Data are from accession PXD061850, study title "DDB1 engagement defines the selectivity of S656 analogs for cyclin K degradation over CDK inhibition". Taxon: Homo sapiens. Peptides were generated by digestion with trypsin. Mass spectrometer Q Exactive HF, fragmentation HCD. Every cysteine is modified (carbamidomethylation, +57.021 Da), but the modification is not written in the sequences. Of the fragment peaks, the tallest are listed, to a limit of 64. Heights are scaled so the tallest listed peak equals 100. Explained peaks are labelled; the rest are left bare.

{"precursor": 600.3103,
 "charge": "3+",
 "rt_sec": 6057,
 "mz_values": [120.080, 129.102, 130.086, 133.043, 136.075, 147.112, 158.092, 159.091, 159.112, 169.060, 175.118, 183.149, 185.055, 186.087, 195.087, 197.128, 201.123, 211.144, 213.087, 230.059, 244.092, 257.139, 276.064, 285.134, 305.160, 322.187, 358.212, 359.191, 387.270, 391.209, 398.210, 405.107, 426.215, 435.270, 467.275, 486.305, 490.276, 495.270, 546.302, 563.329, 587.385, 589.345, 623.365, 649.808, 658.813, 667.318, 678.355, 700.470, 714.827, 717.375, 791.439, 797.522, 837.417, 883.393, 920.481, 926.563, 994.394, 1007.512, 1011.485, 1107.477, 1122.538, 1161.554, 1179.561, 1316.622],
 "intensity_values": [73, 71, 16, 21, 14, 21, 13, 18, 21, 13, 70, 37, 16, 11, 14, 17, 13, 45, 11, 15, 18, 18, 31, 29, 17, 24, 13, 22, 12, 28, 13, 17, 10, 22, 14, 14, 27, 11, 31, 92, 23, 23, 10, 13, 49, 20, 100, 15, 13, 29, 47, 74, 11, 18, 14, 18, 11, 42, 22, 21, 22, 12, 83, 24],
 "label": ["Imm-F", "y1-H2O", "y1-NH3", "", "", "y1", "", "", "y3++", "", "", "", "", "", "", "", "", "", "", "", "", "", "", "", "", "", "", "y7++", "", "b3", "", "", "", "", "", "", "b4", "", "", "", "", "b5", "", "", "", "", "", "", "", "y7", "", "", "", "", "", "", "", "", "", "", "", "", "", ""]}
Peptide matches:
1. (+26.02)-NLHVVFTMNPSSEGLK - 35%
Measured neutral mass: 1797.909 Da